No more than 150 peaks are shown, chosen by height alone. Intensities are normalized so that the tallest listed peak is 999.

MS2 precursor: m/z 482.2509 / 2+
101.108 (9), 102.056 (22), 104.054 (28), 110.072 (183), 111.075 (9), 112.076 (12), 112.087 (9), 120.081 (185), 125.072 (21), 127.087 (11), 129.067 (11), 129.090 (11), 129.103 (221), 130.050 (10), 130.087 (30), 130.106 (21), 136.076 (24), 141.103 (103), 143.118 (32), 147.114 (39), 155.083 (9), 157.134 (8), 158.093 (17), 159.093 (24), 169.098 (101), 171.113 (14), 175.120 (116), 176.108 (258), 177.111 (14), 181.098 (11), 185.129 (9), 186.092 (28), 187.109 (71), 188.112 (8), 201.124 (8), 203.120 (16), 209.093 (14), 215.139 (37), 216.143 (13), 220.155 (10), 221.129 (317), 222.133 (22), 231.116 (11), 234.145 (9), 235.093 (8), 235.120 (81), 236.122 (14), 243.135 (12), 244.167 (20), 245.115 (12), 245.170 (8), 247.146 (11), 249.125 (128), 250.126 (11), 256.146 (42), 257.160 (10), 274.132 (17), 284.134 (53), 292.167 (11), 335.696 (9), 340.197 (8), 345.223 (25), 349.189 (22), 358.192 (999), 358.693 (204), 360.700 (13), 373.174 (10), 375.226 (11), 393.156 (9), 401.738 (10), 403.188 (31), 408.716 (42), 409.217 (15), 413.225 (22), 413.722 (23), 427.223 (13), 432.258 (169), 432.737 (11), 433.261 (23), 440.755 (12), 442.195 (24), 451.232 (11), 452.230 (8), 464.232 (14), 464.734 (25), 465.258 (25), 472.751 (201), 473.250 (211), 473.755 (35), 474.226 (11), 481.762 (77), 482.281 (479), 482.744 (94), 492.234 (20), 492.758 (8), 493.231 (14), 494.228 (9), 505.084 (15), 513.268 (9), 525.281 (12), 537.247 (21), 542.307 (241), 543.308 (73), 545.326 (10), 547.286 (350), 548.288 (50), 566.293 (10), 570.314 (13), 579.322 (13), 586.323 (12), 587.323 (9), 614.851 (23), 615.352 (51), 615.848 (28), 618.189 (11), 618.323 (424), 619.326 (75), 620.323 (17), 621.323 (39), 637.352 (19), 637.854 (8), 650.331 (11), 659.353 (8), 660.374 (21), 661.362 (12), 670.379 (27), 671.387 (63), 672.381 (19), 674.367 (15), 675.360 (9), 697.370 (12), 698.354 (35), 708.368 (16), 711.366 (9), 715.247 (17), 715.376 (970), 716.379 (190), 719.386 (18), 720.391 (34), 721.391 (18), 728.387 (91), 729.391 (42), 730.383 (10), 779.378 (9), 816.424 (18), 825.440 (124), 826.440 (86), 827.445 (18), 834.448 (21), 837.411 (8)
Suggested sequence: FTPADSAVR
Conf.: 99%
Mods: none | Intensity explained: 55% | Backbone bonds with an ion: 7 of 8 | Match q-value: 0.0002 | From protein: histidine kinase (DVU_2677, Q728C6) | Residues: 391-399 | Measured neutral mass: 962.487 Da | Residues whose order the peaks leave open: A7-V8
Peak annotations:
112.087 → imm R-NH3
120.081 → imm F
141.103 → int(PA-CO)
143.118 → int(AV-CO)
158.093 → y1-NH3
169.098 → int(PA)
171.113 → int(AV)
175.120 → y1
221.129 → a2
222.133 → a2 13C
231.116 → b2-H2O
249.125 → b2
250.126 → b2 13C
257.160 → y2-NH3
345.223 → y3
349.189 → y7-H2O++
358.192 → y7++
358.693 → y7++ 13C
373.174 → int(DSAV)
408.716 → y8++
409.217 → y8++ 13C
432.258 → y4
433.261 → y4 13C
442.195 → int(PADSA)
473.250 → precursor-H2O++
473.755 → precursor-H2O++ 13C
547.286 → y5
548.288 → y5 13C
618.323 → y6
619.326 → y6 13C
697.370 → y7-H2O
698.354 → y7-NH3
715.376 → y7
716.379 → y7 13C
816.424 → y8

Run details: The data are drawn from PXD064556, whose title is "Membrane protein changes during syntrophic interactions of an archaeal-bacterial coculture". Organisms in this study: Nitratidesulfovibrio vulgaris str. Hildenborough and Methanococcus maripaludis S2. Sample details: material: whole cells; medium: CCMA medium, anaerobic, 37 °C; time: stationary phase. The protease here was trypsin. MS instrument: Orbitrap Exploris 480 | fragmentation: HCD.